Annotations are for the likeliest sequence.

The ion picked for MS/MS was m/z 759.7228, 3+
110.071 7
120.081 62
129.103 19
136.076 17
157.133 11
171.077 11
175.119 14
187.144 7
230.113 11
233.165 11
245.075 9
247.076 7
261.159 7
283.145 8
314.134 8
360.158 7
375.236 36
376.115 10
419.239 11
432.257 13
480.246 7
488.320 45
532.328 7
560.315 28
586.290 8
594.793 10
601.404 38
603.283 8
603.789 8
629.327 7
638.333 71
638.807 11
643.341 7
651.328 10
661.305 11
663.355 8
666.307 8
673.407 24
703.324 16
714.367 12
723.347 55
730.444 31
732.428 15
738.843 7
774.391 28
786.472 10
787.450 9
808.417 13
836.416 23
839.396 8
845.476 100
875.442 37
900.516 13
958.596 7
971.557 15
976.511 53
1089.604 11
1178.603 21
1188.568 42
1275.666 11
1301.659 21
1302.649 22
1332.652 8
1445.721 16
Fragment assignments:
* 845.48 = y7
* 120.08 = immonium F
* 976.51 = y8
* 488.32 = y4
* 1188.57 = b10
* 601.40 = y5
* 875.44 = b7
* 375.24 = y3
* 730.44 = y6
* 774.39 = b6
* 1301.66 = b11
* 136.08 = immonium Y
* 175.12 = y1
* 661.31 = b5
* 1089.60 = y9
* 651.33 = b11(2+)
* 594.79 = b10(2+)
* 376.12 = int. MDE
* 245.08 = int. DE
* 314.13 = int. PSE
* 283.15 = a2
* 360.16 = int. LMD
* 480.25 = y8-17(2+)
* 110.07 = immonium H
* 247.08 = int. MD
Proposed peptide: FYNVHITPSELMDEIISIR - 0.99
Elemental formula: C103H161N25O31S
Calculated monoisotopic mass: 2276.1511 Da
Mass error: -2.0 ppm
Matched intensity: 52%
Backbone bonds with an ion: 11 of 18
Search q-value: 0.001
Termini: one end was not made by the enzyme
Stretches of unproven order: F1-H5, P8-E10, S17-I18

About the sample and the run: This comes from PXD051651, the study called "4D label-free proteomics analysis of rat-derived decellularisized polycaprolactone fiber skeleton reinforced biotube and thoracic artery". Source species: Rattus norvegicus. Recorded for this sample: material: decellularized polycaprolactone fiber reinforced biotube. Protein digestion was performed with trypsin. Precursors were fragmented using HCD; instrument: Orbitrap Fusion.